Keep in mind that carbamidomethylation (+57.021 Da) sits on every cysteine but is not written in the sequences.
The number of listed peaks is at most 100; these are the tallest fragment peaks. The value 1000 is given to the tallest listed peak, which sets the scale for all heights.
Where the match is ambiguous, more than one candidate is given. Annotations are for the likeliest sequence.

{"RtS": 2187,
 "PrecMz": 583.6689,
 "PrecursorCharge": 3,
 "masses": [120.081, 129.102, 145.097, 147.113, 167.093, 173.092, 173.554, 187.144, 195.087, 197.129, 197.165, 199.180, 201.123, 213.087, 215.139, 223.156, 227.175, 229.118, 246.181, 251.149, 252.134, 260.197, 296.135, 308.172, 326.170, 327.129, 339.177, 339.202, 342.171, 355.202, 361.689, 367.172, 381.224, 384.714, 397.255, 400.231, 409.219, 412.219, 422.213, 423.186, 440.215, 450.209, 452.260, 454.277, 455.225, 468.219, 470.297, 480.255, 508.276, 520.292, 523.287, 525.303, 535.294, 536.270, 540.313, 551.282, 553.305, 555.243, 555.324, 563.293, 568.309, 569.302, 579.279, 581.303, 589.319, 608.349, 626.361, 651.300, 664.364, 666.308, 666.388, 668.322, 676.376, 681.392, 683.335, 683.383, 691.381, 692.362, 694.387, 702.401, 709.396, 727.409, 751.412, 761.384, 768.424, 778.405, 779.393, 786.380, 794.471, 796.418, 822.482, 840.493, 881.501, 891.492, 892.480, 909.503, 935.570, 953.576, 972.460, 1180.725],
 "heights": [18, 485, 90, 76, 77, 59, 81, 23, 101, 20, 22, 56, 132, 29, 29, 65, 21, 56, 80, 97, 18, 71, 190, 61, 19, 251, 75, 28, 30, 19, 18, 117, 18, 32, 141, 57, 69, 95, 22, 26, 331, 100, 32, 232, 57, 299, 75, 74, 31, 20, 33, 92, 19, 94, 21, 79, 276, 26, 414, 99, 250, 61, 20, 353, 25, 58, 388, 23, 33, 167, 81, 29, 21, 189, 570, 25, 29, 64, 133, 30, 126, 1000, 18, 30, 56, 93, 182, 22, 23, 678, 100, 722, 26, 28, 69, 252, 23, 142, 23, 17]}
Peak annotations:
mz,ion
147.113,y1
260.197,y2
397.255,y3
454.277,y4
555.324,y5
626.361,y6
727.409,y7
840.493,y8
953.576,y9
229.118,b2
683.335,b6
342.171,b6++
796.418,b7
909.503,b8
129.102,y1-H2O
608.349,y6-H2O
709.396,y7-H2O
355.202,y7-H2O++
822.482,y8-H2O
935.570,y9-H2O
339.202,b3-H2O
551.282,b5-H2O
666.308,b6-NH3
778.405,b7-H2O
779.393,b7-NH3
891.492,b8-H2O
892.480,b8-NH3
201.123,a2
768.424,a7
145.097,internal TA-CO
167.093,internal GH-CO
173.092,internal TA
187.144,internal IT-CO
195.087,internal GH
197.129,internal IT-H2O
199.180,internal LL-CO
213.087,internal PD
215.139,internal IT
223.156,internal HI-CO
227.175,internal LL
251.149,internal HI
296.135,internal TGH
308.172,internal GHI
327.129,internal PDN
367.172,internal ATGH
409.219,internal TGHI
440.215,internal PDNL
455.225,internal KPDN
Candidates: {"DLKPDNLLITATGHIK": "almost certain"}
Modified residues: none; Calculated monoisotopic mass: 1747.9832 Da; Precursor error: +0.9 ppm; Matched intensity: 71%; Bonds covered: 11 of 15; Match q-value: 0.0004; Observed mass: 1747.985 Da; Residues the ladder does not order: D1-L2, K3-N6

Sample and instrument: Digested with trypsin. The instrument was Orbitrap Fusion.